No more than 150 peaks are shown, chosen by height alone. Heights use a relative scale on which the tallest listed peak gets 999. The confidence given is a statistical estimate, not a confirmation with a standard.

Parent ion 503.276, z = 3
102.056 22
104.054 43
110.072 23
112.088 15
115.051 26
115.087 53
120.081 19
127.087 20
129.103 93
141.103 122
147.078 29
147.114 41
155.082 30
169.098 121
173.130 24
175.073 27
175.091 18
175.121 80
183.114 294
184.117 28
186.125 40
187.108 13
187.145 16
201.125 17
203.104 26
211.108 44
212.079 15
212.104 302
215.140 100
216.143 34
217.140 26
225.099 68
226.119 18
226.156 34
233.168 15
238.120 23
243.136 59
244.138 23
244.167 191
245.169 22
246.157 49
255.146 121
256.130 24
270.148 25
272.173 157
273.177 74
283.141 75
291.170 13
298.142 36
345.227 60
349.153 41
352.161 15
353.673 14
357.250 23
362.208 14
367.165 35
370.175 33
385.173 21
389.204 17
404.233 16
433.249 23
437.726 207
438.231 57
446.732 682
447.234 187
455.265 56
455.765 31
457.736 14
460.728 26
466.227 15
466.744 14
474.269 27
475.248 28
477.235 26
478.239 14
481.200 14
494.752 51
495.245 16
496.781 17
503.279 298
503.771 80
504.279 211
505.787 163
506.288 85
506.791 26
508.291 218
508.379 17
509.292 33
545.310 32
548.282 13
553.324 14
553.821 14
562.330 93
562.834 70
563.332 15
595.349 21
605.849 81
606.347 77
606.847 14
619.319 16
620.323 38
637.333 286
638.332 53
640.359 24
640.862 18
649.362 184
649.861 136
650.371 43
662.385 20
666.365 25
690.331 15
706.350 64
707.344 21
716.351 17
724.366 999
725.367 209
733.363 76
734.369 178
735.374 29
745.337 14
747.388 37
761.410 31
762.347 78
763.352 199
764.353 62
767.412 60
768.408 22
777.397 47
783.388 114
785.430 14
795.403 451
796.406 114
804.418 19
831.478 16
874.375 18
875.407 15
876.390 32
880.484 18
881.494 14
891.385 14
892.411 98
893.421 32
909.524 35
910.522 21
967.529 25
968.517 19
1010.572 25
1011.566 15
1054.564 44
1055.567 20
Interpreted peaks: 147.114 -> y1, 244.167 -> y2, 357.250 -> y3, 595.349 -> y5, 909.524 -> y8, 455.265 -> y8^2, 1010.572 -> y9, 505.787 -> y9^2, 562.330 -> y10^2, 605.849 -> y11^2, 404.233 -> y11^3, 649.362 -> y12^2, 211.108 -> b2, 298.142 -> b3, 385.173 -> b4, 129.103 -> y1-H2O, 226.156 -> y2-H2O, 496.781 -> y9-H2O^2, 553.324 -> y10-H2O^2, 640.359 -> y12-H2O^2, 367.165 -> b4-H2O, 183.114 -> a2, 270.148 -> a3, 503.279 -> precursor^3, 102.056 -> imm(E), 110.072 -> imm(H), 184.117 -> a2 M+1, 245.169 -> y2 M+1, 455.765 -> y8^2 M+1, 506.288 -> y9^2 M+1, 506.791 -> y9^2 M+2, 553.821 -> y10-H2O^2 M+1, 562.834 -> y10^2 M+1, 563.332 -> y10^2 M+2, 606.347 -> y11^2 M+1, 606.847 -> y11^2 M+2, 640.862 -> y12-H2O^2 M+1, 649.861 -> y12^2 M+1, 910.522 -> y8 M+1, 1011.566 -> y9 M+1
Candidates, best first: {"(-18.01)-EVSSLTGEKTHLPK": "leaning"}

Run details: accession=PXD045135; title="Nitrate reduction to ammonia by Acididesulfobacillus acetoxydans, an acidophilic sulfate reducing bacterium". The biological source of the sample is Acididesulfobacillus acetoxydans. Conditions of this sample: strain: DSM 29876; material: cells; medium: anoxic basal medium with glycerol and yeast extract; time: mid-exponential phase; treatment: nitrate as electron acceptor (20 mM nitrate). Digestion enzyme: trypsin. The fragmentation method was HCD, and the measurements were made on Orbitrap Exploris 480.